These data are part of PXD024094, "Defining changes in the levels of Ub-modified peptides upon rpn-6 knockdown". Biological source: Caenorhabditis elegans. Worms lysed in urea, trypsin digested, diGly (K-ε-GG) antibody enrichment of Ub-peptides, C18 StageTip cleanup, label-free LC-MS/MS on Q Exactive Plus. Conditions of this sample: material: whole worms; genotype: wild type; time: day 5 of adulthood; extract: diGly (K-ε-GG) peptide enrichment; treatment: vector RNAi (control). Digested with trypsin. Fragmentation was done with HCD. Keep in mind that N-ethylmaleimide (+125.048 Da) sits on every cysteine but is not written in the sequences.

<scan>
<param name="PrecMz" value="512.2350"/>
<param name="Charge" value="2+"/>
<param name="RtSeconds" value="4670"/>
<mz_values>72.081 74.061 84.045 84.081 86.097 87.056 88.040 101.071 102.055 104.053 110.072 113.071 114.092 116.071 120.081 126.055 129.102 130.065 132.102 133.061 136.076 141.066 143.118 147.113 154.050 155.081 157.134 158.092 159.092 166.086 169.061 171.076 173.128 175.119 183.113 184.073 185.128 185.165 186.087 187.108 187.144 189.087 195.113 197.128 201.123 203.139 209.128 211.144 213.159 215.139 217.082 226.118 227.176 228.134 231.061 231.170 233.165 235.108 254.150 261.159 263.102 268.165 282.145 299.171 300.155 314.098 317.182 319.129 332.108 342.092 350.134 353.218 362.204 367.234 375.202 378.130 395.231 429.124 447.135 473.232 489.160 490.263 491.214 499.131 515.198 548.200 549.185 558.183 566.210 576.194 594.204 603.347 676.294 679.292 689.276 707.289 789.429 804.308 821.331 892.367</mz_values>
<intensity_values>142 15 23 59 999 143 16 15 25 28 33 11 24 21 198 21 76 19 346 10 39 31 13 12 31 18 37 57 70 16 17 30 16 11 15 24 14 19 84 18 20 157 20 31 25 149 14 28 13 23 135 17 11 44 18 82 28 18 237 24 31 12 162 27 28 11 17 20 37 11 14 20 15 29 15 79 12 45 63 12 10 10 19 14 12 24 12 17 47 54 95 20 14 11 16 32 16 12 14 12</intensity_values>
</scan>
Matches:
1) SEDDFLNAL, probability 99%
PTMs: none
Chemical formula: C44H66N10O18
Calculated mass: 1022.4557 Da
Error: -0.2 ppm
Matched intensity: 63%
Bonds covered: 7 of 8
Protein match: Fatty-acid and retinol-binding protein 1 (far-1, P34382)
Measured neutral mass: 1022.455 Da
Order not shown by the fragments: S1-E2
Fragment annotation: 84.045 (immonium E-H2O); 86.097 (immonium L/I); 87.056 (immonium N); 88.040 (immonium D); 102.055 (immonium E); 114.092 (y1-H2O); 120.081 (immonium F); 132.102 (y1); 158.092 (internal NA-CO); 185.128 (y2-H2O); 186.087 (internal NA); 189.087 (a2); 203.139 (y2); 217.082 (b2); 228.134 (internal LN); 231.061 (internal DD); 233.165 (internal FL-CO); 235.108 (internal DF-CO); 261.159 (internal FL); 263.102 (internal DF); 299.171 (y3-H2O); 300.155 (y3-NH3); 314.098 (b3-H2O); 317.182 (y3); 332.108 (b3); 375.202 (internal FLN); 378.130 (internal DDF); 429.124 (b4-H2O); 447.135 (b4); 491.214 (internal DDFL); 566.210 (a5); 576.194 (b5-H2O); 594.204 (b5); 679.292 (a6); 689.276 (b6-H2O); 707.289 (b6); 804.308 (b7-NH3); 821.331 (b7); 892.367 (b8)